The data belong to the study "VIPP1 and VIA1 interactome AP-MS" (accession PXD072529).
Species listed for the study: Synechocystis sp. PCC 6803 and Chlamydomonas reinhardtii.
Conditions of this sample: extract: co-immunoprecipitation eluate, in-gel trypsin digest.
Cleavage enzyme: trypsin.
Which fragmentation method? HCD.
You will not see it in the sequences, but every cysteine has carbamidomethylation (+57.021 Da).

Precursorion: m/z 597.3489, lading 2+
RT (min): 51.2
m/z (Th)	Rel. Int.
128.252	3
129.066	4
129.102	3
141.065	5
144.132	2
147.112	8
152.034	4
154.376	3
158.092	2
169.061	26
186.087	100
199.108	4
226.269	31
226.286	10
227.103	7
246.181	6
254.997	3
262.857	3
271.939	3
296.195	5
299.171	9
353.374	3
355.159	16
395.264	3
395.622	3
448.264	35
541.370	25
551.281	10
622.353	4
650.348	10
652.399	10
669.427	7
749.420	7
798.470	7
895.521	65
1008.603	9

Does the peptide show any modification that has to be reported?
No.

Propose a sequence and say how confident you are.
GQLPEQPVVVK
Certainty: firm

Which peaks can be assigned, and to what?
129.102: y1-H2O, 147.112: y1, 158.092: a2, 169.061: b2-NH3, 186.087: b2, 199.108: internal-PE-CO, 227.103: internal-PE, 246.181: y2, 296.195: internal-PVV, 299.171: b3, 355.159: internal-PEQ, 395.264: internal-PVVV, 448.264: y8²⁺, 541.370: y5, 551.281: internal-PEQPV, 650.348: internal-PEQPVV, 652.399: y6-NH3, 669.427: y6, 798.470: y7, 895.521: y8, 1008.603: y9